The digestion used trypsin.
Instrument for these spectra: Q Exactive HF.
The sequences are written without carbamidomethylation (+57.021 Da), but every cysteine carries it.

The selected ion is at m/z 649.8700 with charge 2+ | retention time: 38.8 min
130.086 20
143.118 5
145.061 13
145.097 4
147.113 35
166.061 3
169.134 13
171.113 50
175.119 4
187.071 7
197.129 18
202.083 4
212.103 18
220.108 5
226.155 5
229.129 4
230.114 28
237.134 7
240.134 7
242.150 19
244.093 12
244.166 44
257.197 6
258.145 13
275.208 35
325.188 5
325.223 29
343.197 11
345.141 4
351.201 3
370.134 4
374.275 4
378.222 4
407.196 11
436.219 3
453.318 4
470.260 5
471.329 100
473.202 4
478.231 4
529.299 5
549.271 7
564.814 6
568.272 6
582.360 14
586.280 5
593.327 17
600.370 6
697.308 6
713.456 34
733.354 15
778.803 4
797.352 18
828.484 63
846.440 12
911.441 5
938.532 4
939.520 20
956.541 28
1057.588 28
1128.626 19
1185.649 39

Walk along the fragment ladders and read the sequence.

Precursor at m/z 649.8700 and 2+, hence neutral mass 1297.725 Da.

y series, reading in from the C-terminus, initial value water plus a proton (19.018):
y1 147.113: +128.095 = K
y2 275.208: +128.095 = K
y3 374.275: +99.067 = V
y4 471.329: +97.054 = P
y5 600.370: +129.041 = E
y6 713.456: +113.086 = L/I
y7 828.484: +115.028 = D
y8 956.541: +128.057 = Q
y9 1057.588: +101.047 = T
y10 1128.626: +71.038 = A
y11 1185.649: +57.023 = G
MH+ exceeds the last y ion by 113.08, corresponding to L/I

The b-ion series, read from the N-terminus, with a start of 1.007 (one proton):
b2 171.113: +170.106 = tentatively A + V, or G + L/I, order unknown
b3 242.150: +71.037 = A
b4 343.197: +101.047 = T
b6 586.280: +243.083 = tentatively D + Q, or E + N, or G + W, order unknown

For the matched peptide, IGATQDLEPVKK, the calculated mass is 1297.724 Da. These steps cannot tell L from I.

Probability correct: 99%
Fragment matches:
- 130.086: y(1)-NH3
- 143.118: a(2)
- 147.113: y(1)
- 169.134: int(PV-CO)
- 171.113: b(2)
- 197.129: int(PV)
- 212.103: int(TQ-H2O)
- 230.114: int(TQ)
- 242.150: b(3)
- 244.093: int(QD)
- 257.197: y(2)-H2O
- 275.208: y(2)
- 325.188: b(4)-H2O
- 325.223: int(PVK)
- 343.197: b(4)
- 345.141: int(TQD)
- 374.275: y(3)
- 453.318: y(4)-H2O
- 470.260: y(8)-NH3^2
- 471.329: y(4)
- 529.299: y(9)^2
- 564.814: y(10)^2
- 568.272: b(6)-H2O
- 582.360: y(5)-H2O
- 586.280: b(6)
- 593.327: y(11)^2
- 600.370: y(5)
- 713.456: y(6)
- 828.484: y(7)
- 938.532: y(8)-H2O
- 939.520: y(8)-NH3
- 956.541: y(8)
- 1057.588: y(9)
- 1128.626: y(10)
- 1185.649: y(11)